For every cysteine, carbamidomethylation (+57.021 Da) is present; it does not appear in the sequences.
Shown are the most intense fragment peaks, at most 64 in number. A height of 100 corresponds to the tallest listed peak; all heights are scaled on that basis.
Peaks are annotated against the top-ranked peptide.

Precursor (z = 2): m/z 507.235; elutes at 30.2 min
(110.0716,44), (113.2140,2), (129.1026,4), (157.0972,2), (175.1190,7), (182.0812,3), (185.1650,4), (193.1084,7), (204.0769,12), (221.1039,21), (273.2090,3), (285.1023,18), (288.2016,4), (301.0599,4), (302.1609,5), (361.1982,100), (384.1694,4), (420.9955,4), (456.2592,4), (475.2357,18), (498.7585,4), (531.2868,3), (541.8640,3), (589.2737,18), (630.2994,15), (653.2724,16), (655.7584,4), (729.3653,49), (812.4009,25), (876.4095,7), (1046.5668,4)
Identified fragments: 110.0716 is H immonium, 129.1026 is int. VG-CO, 157.0972 is int. VG, 175.1190 is y1, 221.1039 is b2-CH4SO, 285.1023 is b2, 361.1982 is y2, 384.1694 is b3, 475.2357 is p-CH4SO²⁺, 589.2737 is b6-CH4SO, 630.2994 is y5, 653.2724 is b6, 729.3653 is y6, 812.4009 is y7-CH4SO, 876.4095 is y7
Likeliest peptide: HM[+15.9949]VGPDWR
Conf.: 99%
Modifications: oxidation on M2; Formula: C44H64N14O12S; Source protein: 5'-nucleotidase domain-containing protein 2 (NT5DC2, Q9H857); Protein positions: 281-288; Species: Homo sapiens

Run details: This one is from Homo sapiens. The peptides come from proteins digested with trypsin. Precursor fragmentation: HCD.